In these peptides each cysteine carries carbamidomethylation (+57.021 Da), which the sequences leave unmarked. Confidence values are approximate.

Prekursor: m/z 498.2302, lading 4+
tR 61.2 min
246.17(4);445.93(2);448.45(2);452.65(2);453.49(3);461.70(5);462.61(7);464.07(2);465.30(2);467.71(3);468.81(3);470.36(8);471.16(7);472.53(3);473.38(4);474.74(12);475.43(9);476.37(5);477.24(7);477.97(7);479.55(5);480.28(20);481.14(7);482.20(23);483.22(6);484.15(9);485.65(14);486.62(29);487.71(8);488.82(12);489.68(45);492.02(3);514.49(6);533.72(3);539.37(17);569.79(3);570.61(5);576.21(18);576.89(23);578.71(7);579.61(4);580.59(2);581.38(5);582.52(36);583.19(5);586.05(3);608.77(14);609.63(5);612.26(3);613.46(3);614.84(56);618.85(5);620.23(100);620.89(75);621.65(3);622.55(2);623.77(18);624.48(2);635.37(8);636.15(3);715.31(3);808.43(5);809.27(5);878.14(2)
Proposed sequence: MNEWCIEHHGNSGLTAK(+6.02), probability 99%
Mass error: -0.6 ppm
Backbone bonds with an ion: 6 of 16
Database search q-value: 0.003
Organism: Saccharomyces cerevisiae
Observed mass: 1988.892 Da
Matched peaks: 246.17: b2 | 470.36: b11(3+) | 482.20: b7(2+) | 539.37: y14(3+) | 582.52: y6 or y15(3+) | 620.23: y16(3+) | 635.37: y12(2+) | 808.43: y14(2+)

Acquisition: The material is from Saccharomyces cerevisiae. The study seeks yeast proteins whose older copies are preferentially retained by mother cells at division, which may contribute to replicative aging. Virgin G1 cells were grown through one synchronized cycle while newly synthesized proteins were labelled with stable-isotope amino acids; mother and daughter cells were then separated and their proteomes analysed in three datasets, each fractionated. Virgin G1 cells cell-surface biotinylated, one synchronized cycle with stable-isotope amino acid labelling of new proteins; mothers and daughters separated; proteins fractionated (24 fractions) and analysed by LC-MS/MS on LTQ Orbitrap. Sample details: run type: fraction series; material: daughter cells; time: one synchronized cell cycle from virgin G1 cells; fraction: 13. Digestion enzyme: trypsin. Which instrument? LTQ Orbitrap. Low-resolution MS/MS; allow 0.5 m/z on fragment masses.